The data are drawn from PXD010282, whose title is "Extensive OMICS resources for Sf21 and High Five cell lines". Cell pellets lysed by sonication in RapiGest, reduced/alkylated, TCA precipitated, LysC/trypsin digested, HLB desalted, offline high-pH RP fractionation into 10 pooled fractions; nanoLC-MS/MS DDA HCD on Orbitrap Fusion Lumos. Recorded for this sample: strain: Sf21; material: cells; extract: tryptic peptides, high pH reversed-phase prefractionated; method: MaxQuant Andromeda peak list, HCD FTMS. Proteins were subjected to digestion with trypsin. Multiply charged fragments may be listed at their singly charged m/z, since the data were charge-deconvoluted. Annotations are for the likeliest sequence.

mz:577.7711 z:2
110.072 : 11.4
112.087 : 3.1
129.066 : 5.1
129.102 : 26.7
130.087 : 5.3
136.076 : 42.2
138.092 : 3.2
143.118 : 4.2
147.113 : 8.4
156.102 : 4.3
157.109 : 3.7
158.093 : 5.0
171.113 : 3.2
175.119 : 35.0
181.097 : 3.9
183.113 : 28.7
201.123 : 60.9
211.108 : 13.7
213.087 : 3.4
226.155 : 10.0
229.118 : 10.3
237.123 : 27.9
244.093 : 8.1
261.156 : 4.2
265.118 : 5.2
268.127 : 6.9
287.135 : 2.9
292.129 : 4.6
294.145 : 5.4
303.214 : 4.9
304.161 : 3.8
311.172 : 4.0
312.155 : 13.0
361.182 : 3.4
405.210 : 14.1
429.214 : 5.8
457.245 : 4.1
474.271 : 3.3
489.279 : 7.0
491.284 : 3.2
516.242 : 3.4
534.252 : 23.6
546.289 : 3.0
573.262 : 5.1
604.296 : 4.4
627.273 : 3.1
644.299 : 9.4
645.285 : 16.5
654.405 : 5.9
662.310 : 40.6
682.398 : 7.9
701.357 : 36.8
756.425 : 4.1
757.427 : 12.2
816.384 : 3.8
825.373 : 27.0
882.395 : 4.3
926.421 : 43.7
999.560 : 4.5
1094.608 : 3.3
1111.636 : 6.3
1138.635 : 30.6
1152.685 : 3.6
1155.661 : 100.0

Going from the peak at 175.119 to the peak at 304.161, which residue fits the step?
The interval measures 129.042 and matches glutamate (E), residue mass 129.043.

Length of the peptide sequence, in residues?
A total of 9 residues.

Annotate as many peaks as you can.
175.119 (y1 +R), 304.161 (y2 +E), 405.210 (y3 +T), 534.252 (y4 +E), 662.310 (y5 +Q), 825.373 (y6 +Y), 926.421 (y7 +T), 229.118 (b2 +EV), 157.109 (y1-18), 158.093 (y1-17), 287.135 (y2-17), 516.242 (y4-18), 644.299 (y5-18), 645.285 (y5-17), 211.108 (b2-18), 312.155 (b3-18), 201.123 (a2), 237.123 (TY-28 internal), 265.118 (TY internal), 292.129 (YQ internal), 112.087 (imm(R-17)), 136.076 (imm(Y))

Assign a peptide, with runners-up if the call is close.
EVTYQETER [0.99]

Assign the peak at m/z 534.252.
That's y4 at m/z 534.252, in other words the last 4 residues (ETER), charge 1+.

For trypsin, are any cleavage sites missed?
It has none.

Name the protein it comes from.
Protein Star isoform X1 (LOC118270407, A0A9R0D6H0, Spodoptera frugiperda), residues 233 to 241 (not unique: other genes encoding it, 1).

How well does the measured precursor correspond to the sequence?
That is an error of +2.2 ppm, since the calculated m/z is 577.7698.